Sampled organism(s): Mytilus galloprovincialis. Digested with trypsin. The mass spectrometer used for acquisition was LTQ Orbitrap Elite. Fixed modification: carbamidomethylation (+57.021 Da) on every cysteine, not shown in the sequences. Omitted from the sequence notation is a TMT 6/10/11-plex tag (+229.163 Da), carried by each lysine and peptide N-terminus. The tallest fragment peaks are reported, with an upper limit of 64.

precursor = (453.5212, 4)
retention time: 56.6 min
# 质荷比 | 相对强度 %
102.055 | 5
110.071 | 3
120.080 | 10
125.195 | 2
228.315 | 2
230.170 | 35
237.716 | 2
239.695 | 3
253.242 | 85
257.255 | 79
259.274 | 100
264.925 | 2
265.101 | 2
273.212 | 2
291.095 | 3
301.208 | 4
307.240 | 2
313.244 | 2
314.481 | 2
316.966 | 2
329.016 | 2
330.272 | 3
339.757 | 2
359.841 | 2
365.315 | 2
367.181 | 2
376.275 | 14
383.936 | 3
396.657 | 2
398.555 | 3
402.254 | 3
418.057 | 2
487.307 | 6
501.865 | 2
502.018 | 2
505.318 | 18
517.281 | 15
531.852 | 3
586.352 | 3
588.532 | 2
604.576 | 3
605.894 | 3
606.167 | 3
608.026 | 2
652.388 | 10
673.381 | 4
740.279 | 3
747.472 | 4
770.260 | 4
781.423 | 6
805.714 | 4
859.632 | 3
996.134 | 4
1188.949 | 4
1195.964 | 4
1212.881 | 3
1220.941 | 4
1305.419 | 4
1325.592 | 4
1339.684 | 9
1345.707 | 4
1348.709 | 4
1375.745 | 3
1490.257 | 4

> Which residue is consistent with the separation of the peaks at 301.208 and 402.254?
The step is 101.046; threonine (T) has residue mass 101.048 and matches it.

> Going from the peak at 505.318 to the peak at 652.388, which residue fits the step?
Observed difference: 147.070. Matching residue: phenylalanine (F). Residue mass: 147.068.

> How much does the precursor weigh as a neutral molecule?
Using (m/z − 1.00728) × 4, the mass is 1810.056 Da.

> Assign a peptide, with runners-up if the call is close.
ATDRKEFEK, probability 99%

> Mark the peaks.
102.055 imm. E, 120.080 imm. F, 230.170 whole tag, 273.212 a1, 301.208 b1, 376.275 y1, 402.254 b2, 487.307 y2-H2O, 505.318 y2, 517.281 b3, 652.388 y3, 673.381 b4, 781.423 y4

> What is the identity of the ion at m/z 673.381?
m/z 673.381 = b4; the first 4 residues (ATDR), charge 1+.

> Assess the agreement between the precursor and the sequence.
Expected m/z 453.5212; deviation 0.0 ppm.

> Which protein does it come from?
VWFA domain-containing protein (MGAL_10B003084, A0A8B6ELM7), residues 347 to 355; number of other genes with the same peptide: 1.

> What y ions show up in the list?
y1, y2, y3 and y4.